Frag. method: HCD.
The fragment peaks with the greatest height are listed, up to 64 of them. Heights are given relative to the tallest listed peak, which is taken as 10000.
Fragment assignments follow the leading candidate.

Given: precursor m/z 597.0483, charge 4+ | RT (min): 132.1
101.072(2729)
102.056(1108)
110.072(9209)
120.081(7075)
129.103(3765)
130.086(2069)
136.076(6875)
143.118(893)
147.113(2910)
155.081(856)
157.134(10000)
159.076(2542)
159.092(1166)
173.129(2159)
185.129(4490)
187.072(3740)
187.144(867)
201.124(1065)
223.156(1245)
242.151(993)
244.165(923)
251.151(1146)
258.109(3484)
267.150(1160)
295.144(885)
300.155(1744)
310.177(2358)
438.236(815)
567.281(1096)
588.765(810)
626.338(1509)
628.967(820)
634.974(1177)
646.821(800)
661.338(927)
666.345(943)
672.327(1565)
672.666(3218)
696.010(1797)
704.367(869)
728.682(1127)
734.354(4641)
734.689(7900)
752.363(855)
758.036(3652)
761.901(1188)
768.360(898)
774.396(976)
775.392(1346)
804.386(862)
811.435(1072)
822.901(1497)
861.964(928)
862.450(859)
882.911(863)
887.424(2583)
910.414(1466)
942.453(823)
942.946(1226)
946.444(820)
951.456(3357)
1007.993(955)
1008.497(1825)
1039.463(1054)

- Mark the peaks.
  147.11 is y1, 310.18 is y2, 438.24 is y3, 567.28 is y4, 666.35 is y5, 910.41 is y7, 1039.46 is y8, 588.77 is y9^2+, 822.90 is y13^2+, 887.42 is y14^2+, 951.46 is y15^2+, 1007.99 is y16^2+, 672.33 is y16^3+, 696.01 is y17^3+, 734.35 is y18^3+, 758.04 is y19^3+, 185.13 is b2, 300.16 is b3, 129.10 is y1-H2O, 130.09 is y1-NH3, 942.45 is y15-H2O^2+, 942.95 is y15-NH3^2+, 157.13 is a2, 159.08 is int(AD-CO), 187.07 is int(AD), 242.15 is int(LQ), 258.11 is int(QE), 101.07 is immonium Q, 102.06 is immonium E, 110.07 is immonium H, 136.08 is immonium Y, 672.67 is y16^3+ isotope, 734.69 is y18^3+ isotope, 1008.50 is y16^2+ isotope

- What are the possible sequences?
  LADALQELRAQHEDQ(+0.98)VEQYK - firm

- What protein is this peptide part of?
  Prelamin-A/C (LMNA, P02545), residues 241 to 260.